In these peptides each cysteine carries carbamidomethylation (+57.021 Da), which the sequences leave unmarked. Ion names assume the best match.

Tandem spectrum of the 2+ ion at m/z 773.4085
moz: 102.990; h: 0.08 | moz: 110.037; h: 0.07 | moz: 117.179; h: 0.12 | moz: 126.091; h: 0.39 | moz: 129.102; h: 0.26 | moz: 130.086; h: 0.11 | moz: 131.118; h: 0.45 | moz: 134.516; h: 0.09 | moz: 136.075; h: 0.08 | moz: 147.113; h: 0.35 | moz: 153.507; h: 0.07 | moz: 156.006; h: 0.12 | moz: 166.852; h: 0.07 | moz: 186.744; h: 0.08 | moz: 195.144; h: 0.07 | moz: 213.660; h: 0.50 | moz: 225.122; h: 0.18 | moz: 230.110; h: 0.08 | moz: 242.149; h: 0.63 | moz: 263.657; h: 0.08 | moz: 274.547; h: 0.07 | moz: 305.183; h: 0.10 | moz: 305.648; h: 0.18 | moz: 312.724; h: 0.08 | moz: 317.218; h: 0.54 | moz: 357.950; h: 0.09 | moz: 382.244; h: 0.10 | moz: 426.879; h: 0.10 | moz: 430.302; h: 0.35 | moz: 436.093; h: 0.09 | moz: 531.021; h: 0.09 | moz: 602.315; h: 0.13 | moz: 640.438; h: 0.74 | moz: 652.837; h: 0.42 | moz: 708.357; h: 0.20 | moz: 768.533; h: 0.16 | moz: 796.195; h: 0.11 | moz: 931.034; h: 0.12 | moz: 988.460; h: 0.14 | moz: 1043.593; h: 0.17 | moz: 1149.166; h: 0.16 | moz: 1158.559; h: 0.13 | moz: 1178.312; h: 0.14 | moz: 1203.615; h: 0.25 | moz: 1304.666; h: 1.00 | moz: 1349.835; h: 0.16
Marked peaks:
126.091  immonium K(ac)-NH3
129.102  y1-H2O
130.086  y1-NH3
147.113  y1
225.122  b2-NH3
242.149  b2
317.218  y2
430.302  y3
436.093  int CCD
602.315  y9++
640.438  y5
652.837  y10++
708.357  y11-NH3++
768.533  y6
1043.593  y8
1203.615  y9
1304.666  y10
Potential peptides: {"LQTCCDKPLLK[Acetyl]K": "99%"}
Elemental formula: C66H116N18O20S2; Precursor error: -2.0 ppm; Cleavages seen: 8 of 11; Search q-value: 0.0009; Protein: Albumin (Alb, P07724); Residues: 299-310; Measured neutral mass: 1544.802 Da

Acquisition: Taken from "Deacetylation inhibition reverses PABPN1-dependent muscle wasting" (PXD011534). The sample was sourced from Mus musculus. Sample conditions: genotype: PABPN1 knockdown (shRNA); extract: acetyl-lysine peptide enrichment. The protease here was trypsin. What were the spectra measured on? Q Exactive.